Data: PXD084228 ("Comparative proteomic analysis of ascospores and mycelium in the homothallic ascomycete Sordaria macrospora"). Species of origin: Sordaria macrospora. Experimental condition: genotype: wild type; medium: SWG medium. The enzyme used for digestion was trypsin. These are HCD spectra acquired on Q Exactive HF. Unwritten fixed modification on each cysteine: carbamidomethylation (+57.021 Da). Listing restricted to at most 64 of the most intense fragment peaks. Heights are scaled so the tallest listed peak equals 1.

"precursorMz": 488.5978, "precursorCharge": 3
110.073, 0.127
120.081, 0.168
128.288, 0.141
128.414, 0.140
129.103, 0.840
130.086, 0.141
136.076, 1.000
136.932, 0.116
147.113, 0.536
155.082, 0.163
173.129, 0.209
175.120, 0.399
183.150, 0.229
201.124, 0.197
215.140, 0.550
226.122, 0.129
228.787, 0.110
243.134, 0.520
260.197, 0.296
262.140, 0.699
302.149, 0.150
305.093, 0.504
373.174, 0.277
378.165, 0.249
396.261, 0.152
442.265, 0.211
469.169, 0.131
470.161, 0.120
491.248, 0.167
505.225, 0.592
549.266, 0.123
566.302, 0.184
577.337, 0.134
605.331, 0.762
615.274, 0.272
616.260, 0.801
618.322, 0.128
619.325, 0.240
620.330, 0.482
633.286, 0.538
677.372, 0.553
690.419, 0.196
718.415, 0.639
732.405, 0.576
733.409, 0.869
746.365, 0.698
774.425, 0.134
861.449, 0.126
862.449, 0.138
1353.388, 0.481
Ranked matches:
* KVVDYLIQNEDK (very strong)
PTMs: none
Molecular formula: C65H106N16O22
Explained intensity: 50%
Backbone bonds with an ion: 7 of 11
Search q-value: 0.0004
Species: Sordaria macrospora
Neutral mass: 1462.772 Da
Order taken from the database: K1-D4, N9-E10
Ions assigned:
129.103: y1-H2O
130.086: y1-NH3
136.076: immonium Y
147.113: y1
262.140: y2
373.174: y3-H2O
378.165: internal VDY
442.265: b4
491.248: internal VDYL
505.225: y4
577.337: a5
605.331: b5
615.274: y5-H2O
616.260: y5-NH3
633.286: y5
690.419: a6
718.415: b6
746.365: y6